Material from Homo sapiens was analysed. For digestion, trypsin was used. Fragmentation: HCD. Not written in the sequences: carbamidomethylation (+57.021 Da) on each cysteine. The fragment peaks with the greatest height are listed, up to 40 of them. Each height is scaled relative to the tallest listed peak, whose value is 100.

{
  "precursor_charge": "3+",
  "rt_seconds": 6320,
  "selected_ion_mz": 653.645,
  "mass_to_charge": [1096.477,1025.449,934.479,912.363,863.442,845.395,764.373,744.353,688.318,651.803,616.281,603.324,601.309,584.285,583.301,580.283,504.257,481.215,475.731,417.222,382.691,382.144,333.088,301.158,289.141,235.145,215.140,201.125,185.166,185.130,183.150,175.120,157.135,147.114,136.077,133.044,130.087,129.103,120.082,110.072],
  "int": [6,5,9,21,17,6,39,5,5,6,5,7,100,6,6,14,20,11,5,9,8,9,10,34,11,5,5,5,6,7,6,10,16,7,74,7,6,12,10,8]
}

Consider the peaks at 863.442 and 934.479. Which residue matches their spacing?
Gap: 71.037 | Match: alanine (A) | Residue mass: 71.037

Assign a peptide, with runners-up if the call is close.
YAM[Oxidation]VVCGDIAVYPSGNAR - 99%

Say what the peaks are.
y1 175.12, y4 417.22, y5 504.26, y6 601.31, y6^2+ 301.16, y7 764.37, y7^2+ 382.69, y8 863.44, y9 934.48, b3 382.14, b4 481.22, b5 580.28, b8 912.36, b9 1025.45, b10 1096.48, y6-18 583.30, y6-17 584.29, int IA-28 157.14, int IA 185.13, int CGD 333.09, imm(C(cam)) 133.04, imm(Y) 136.08

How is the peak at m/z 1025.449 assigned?
Ion: b9. m/z: 1025.449. Corresponds to the first 9 residues (YAMVVCGDI), charge 1+.

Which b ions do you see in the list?
b3, b4, b5, b8, b9 and b10.

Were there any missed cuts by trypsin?
There are none.

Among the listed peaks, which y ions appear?
y1, y4, y5, y6, y7, y8 and y9.